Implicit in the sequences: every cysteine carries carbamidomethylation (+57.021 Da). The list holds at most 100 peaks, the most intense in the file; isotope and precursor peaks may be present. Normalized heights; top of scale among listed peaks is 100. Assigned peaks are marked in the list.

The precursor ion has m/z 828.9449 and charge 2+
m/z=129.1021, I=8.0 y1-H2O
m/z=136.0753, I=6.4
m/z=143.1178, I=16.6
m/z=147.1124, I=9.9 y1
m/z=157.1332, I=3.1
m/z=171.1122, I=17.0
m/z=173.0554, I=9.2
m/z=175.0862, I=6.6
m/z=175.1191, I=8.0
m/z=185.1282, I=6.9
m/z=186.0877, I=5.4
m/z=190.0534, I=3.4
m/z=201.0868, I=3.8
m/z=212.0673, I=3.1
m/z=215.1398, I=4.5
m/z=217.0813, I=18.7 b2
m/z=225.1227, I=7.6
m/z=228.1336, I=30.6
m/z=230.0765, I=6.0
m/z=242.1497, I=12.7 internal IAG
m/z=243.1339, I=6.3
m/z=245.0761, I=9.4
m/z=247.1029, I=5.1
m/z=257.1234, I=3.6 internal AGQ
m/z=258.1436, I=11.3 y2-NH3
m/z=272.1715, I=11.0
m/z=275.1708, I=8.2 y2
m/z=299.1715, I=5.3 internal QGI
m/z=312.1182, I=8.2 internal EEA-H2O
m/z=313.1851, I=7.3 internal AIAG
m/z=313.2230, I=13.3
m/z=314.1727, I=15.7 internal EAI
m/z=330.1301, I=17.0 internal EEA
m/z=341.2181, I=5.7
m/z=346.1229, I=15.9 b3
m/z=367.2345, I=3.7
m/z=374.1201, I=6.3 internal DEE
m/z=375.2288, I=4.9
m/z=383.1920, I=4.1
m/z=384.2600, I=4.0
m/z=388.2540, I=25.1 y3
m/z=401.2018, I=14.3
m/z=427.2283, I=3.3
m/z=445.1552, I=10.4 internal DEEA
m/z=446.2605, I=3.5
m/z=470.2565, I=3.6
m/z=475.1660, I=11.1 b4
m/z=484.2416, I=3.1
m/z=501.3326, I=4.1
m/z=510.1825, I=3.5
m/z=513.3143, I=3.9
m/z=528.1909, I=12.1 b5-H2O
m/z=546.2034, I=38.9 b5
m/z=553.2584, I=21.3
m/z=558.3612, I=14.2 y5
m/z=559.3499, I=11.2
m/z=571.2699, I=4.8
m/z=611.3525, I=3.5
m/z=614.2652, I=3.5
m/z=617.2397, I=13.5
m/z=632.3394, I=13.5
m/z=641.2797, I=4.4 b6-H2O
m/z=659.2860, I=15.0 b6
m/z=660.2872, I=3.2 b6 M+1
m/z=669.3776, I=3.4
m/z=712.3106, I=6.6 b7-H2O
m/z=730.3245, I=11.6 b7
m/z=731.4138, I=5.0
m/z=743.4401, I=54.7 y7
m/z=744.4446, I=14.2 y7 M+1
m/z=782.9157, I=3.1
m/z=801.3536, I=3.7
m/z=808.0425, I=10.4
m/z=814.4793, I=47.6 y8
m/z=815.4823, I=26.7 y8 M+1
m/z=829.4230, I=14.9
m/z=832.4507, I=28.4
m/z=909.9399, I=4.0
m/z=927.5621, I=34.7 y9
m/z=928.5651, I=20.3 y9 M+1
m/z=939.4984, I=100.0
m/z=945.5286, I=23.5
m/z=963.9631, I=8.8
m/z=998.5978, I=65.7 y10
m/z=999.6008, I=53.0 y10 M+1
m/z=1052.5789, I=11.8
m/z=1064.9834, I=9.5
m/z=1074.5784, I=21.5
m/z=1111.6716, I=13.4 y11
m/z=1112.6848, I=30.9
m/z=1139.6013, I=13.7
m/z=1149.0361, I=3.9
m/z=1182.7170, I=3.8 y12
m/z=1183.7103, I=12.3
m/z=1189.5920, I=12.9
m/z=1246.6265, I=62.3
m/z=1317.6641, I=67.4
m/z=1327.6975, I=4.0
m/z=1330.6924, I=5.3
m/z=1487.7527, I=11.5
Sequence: TDEEAIAIAGQGILQK
Confidence in the match: confident
Modified residues: none
Chemical formula: C71H121N19O26
Error: +1.3 ppm
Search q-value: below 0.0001
Protein's organism: Sordaria macrospora
Neutral mass: 1655.875 Da
Further peaks fit a co-eluting peptide: AVGLAGDELTVEQLSR (2+), giving 171.1122 [b2], 175.1191 [y1], 228.1336 [b3], 341.2181 [b4], 632.3394 [y5], 832.4507 [y7], 945.5286 [y8], 1074.5784 [y9], 1246.6265 [y11], 1317.6641 [y12]

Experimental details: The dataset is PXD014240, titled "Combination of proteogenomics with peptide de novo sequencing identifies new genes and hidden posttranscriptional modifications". The sample was taken from Sordaria macrospora. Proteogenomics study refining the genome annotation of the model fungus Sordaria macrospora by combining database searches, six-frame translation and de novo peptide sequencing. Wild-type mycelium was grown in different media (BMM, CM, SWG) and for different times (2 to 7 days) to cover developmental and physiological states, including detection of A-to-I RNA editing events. Proteolytic enzyme: trypsin.